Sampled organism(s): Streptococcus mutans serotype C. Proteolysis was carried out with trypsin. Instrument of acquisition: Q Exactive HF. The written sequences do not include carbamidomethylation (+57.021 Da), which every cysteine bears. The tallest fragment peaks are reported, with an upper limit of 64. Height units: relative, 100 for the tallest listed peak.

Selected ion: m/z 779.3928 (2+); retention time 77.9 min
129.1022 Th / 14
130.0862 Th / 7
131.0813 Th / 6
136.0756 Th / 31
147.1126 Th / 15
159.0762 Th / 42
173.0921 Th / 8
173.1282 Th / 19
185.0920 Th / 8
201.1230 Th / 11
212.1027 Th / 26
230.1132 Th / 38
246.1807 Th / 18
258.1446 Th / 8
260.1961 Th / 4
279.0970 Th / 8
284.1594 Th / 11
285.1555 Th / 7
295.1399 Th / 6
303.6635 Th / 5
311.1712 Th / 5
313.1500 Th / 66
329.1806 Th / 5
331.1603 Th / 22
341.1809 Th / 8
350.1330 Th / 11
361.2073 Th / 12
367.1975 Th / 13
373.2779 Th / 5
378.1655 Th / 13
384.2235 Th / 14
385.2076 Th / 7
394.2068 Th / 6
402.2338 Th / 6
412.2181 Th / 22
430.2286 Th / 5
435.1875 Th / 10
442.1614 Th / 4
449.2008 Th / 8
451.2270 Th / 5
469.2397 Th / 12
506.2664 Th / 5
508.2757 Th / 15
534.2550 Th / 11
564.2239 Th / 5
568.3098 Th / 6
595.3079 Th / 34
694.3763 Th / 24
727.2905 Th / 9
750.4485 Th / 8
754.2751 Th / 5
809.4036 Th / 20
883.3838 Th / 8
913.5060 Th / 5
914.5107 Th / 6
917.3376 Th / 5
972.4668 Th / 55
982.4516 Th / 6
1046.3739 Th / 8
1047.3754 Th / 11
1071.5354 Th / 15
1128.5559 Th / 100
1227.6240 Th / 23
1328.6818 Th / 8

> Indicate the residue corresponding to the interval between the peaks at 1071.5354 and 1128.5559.
It works out to 57.0205, which fits glycine (G) (residue mass 57.0215).

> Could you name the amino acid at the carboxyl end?
K, that is, lysine.

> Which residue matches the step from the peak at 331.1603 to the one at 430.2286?
A difference of 99.0683 is observed; it matches valine (V), residue mass 99.0684.

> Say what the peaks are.
y1-H2O+ 129.1022; y1-NH3+ 130.0862; a2+ 131.0813; immonium Y 136.0756; y1+ 147.1126; b2+ 159.0762; internal AT 173.0921; internal TV-CO 173.1282; internal TV 201.1230; b3-H2O+ 212.1027; b3+ 230.1132; y2+ 246.1807; internal TVG 258.1446; internal YD 279.0970; b4-H2O+ 313.1500; internal GATV 329.1806; b4+ 331.1603; internal SFD 350.1330; y3+ 361.2073; internal VYD 378.1655; a5+ 402.2338; b5-H2O+ 412.2181; b5+ 430.2286; internal GVYD 435.1875; internal DVSF 449.2008; b6-H2O+ 469.2397; y4+ 508.2757; b7-H2O+ 568.3098; y5+ 595.3079; y6+ 694.3763; y7+ 809.4036; y8+ 972.4668; y9+ 1071.5354; y10+ 1128.5559; y11+ 1227.6240; y12+ 1328.6818

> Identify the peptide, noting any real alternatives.
TGATVGVYDVSFDVK
How sure: almost certain
Probably mixed in: GGSNEHGDYEPNYYYDVLLK, charge 3, m/z 778.35; its peaks: y2+ 260.1961; y3+ 373.2779; b8+ 754.2751; y7+ 913.5060; b9+ 917.3376; b10+ 1046.3739